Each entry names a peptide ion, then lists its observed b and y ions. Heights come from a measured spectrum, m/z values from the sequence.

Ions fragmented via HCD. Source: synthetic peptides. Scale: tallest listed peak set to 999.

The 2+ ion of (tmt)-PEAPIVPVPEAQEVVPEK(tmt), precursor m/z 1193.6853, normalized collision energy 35
376.2757 = 250 <y(1)>
456.2656 = 400 <b(2)>
505.3183 = 20 <y(2)>
527.3027 = 470 <b(3)>
602.3711 = 999 <y(3)>
624.3555 = 120 <b(4)>
701.4395 = 180 <y(4)>
737.4395 = 460 <b(5)>
800.5079 = 80 <y(5)>
836.5079 = 619 <b(6)>
929.5505 = 40 <y(6)>
930.5377 = 10 <y(15)^2>
933.5607 = 50 <b(7)>
1032.6292 = 300 <b(8)>
1057.6091 = 20 <y(7)>
1128.6462 = 40 <y(8)>
1258.7245 = 40 <b(10)>
1329.7616 = 20 <b(11)>
1354.7416 = 130 <y(10)>
1550.8628 = 110 <y(12)>
1586.8628 = 30 <b(13)>
1649.9312 = 20 <y(13)>
1685.9312 = 30 <b(14)>
1784.9995 = 30 <b(15)>
1860.0680 = 20 <y(15)>

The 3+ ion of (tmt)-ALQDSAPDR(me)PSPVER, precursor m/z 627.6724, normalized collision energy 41
175.1190 = 999 <y(1)>
301.2073 = 450 <b(1)>
304.1616 = 50 <y(2)>
414.2914 = 420 <b(2)>
427.7458 = 639 <y(7)^2>
500.2827 = 220 <y(4)>
533.7856 = 70 <y(9)^2>
542.3500 = 230 <b(3)>
569.3042 = 90 <y(10)^2>
587.3148 = 140 <y(5)>
599.3249 = 50 <b(9)^2>
612.8202 = 699 <y(11)^2>
657.3769 = 779 <b(4)>
670.3337 = 40 <y(12)^2>
684.3675 = 819 <y(6)>
691.3673 = 190 <b(11)^2>
734.3630 = 60 <y(13)^2>
744.4089 = 340 <b(5)>
789.4279 = 40 <b(13)^2>
790.9050 = 70 <y(14)^2>
815.4460 = 240 <b(6)>
853.9492 = 130 <b(14)^2>
1027.5258 = 110 <b(8)>

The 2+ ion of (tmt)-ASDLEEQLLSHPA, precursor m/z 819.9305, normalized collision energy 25
187.1077 = 301 <y(2)>
324.1666 = 172 <y(3)>
411.1987 = 150 <y(4)>
503.2663 = 161 <b(3)>
524.2827 = 64 <y(5)>
726.8802 = 999 <b(11)^2>
745.3929 = 86 <b(5)>
765.4254 = 75 <y(7)>
874.4355 = 86 <b(6)>
1002.4941 = 150 <b(7)>
1115.5781 = 150 <b(8)>
1136.5946 = 64 <y(10)>
1228.6622 = 290 <b(9)>
1315.6943 = 344 <b(10)>
1452.7532 = 54 <b(11)>

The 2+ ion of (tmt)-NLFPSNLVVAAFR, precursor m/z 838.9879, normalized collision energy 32
175.1190 = 180 <y(1)>
322.1874 = 30 <y(2)>
344.2131 = 450 <b(1)>
393.2245 = 30 <y(3)>
457.2972 = 639 <b(2)>
464.2616 = 60 <y(4)>
537.3087 = 10 <y(10)^2>
563.3300 = 60 <y(5)>
604.3656 = 859 <b(3)>
610.8430 = 10 <y(11)^2>
662.3984 = 40 <y(6)>
701.4184 = 10 <b(4)>
775.4825 = 30 <y(7)>
788.4504 = 30 <b(5)>
889.5254 = 30 <y(8)>
902.4933 = 110 <b(6)>
976.5574 = 50 <y(9)>
1015.5774 = 110 <b(7)>
1073.6102 = 999 <y(10)>
1114.6458 = 100 <b(8)>
1213.7142 = 70 <b(9)>
1220.6786 = 360 <y(11)>
1284.7513 = 40 <b(10)>
1333.7627 = 170 <y(12)>
1355.7885 = 40 <b(11)>
1502.8568 = 50 <b(12)>

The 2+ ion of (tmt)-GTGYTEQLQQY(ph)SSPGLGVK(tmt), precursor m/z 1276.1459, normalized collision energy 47
287.1917 = 360 <b(1)>
376.2757 = 999 <y(1)>
388.2393 = 380 <b(2)>
445.2608 = 609 <b(3)>
475.3441 = 190 <y(2)>
532.3656 = 490 <y(3)>
608.3242 = 639 <b(4)>
645.4497 = 110 <y(4)>
702.4711 = 130 <y(5)>
709.3718 = 390 <b(5)>
799.5239 = 410 <y(6)>
838.4144 = 559 <b(6)>
886.5559 = 70 <y(7)>
966.4730 = 470 <b(7)>
1079.5570 = 130 <b(8)>
1207.6156 = 100 <b(9)>

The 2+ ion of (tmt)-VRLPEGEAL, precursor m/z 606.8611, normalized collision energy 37
132.1019 = 210 <y(1)>
203.1390 = 280 <y(2)>
329.2386 = 50 <b(1)>
348.2419 = 20 <b(4)^2>
412.7632 = 270 <b(5)^2>
441.2740 = 100 <b(6)^2>
485.3397 = 110 <b(2)>
505.7953 = 999 <b(7)^2>
541.3138 = 370 <b(8)^2>
615.2985 = 90 <y(6)>
728.3825 = 20 <y(7)>
824.5192 = 40 <b(5)>
881.5406 = 40 <b(6)>
884.4836 = 40 <y(8)>
1010.5832 = 160 <b(7)>
1081.6204 = 40 <b(8)>

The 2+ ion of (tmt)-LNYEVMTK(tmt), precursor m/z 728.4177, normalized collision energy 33
343.2543 = 789 <b(1)>
376.2757 = 999 <y(1)>
457.2972 = 480 <b(2)>
477.3234 = 559 <y(2)>
608.3639 = 619 <y(3)>
620.3605 = 320 <b(3)>
707.4323 = 519 <y(4)>
749.4031 = 729 <b(4)>
836.4749 = 360 <y(5)>
848.4716 = 470 <b(5)>
979.5120 = 310 <b(6)>
999.5382 = 270 <y(6)>
1113.5812 = 440 <y(7)>

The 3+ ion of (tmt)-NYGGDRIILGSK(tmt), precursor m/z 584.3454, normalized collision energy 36
317.2103 = 10 <y(4)^2>
344.2131 = 290 <b(1)>
376.2757 = 190 <y(1)>
446.7274 = 619 <b(6)^2>
463.3078 = 200 <y(2)>
503.2694 = 90 <b(7)^2>
507.2765 = 150 <b(2)>
508.3449 = 799 <y(7)^2>
520.3292 = 999 <y(3)>
559.8114 = 130 <b(8)^2>
564.2979 = 140 <b(3)>
594.3691 = 40 <y(9)^2>
616.3535 = 80 <b(9)^2>
621.3194 = 110 <b(4)>
622.8798 = 200 <y(10)^2>
633.4133 = 759 <y(4)>
644.8642 = 60 <b(10)^2>
688.3802 = 70 <b(11)^2>
704.4115 = 280 <y(11)^2>
736.3463 = 539 <b(5)>
746.4974 = 370 <y(5)>
859.5814 = 330 <y(6)>
892.4474 = 10 <b(6)>
1005.5315 = 20 <b(7)>
1118.6156 = 30 <b(8)>
1231.6996 = 20 <b(9)>
1288.7211 = 10 <b(10)>
1375.7532 = 20 <b(11)>